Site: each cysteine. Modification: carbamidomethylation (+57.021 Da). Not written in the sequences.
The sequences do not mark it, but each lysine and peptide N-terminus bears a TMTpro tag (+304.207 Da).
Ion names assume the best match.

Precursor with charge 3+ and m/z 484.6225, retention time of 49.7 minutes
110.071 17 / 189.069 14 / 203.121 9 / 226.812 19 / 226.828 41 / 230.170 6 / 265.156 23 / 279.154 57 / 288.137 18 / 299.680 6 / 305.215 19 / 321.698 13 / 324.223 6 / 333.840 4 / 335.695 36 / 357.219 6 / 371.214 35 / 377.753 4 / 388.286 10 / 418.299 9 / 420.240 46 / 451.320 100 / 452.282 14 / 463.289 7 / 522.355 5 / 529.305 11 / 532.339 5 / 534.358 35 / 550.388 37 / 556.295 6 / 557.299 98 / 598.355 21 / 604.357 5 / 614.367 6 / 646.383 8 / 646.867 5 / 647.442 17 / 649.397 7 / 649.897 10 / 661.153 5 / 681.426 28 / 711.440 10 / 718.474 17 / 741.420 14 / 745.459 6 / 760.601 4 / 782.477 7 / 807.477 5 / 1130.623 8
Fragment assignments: 451.320 -> y1+ +K; 598.355 -> y2+ +M(ox); 299.680 -> y2++; 711.440 -> y3+ +L; 782.477 -> y4+ +A; 420.240 -> b1+ +D; 557.299 -> b2+ +H; 279.154 -> b2++; 335.695 -> b3++ +L; 741.420 -> b4+ +A; 371.214 -> b4++; 534.358 -> y2-CH4SO+; 647.442 -> y3-CH4SO+; 718.474 -> y4-CH4SO+; 529.305 -> a2+; 463.289 -> precursor-CH4SO+++; 110.071 -> imm H; 305.215 -> tag ion
Assignment: DHLALM(ox)K 99%
Modified residues: oxidation on M6; Chemical formula: C52[13C]14H112N12[15N]4O17S; Precursor mass error: -0.4 ppm; Share of listed intensity explained: 61%; Cleavages seen: 6 of 6; Neutral mass: 1450.846 Da; Order not fixed by the main ion series: none

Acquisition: Cleavage enzyme: trypsin. Instrument of acquisition: Orbitrap Fusion Lumos.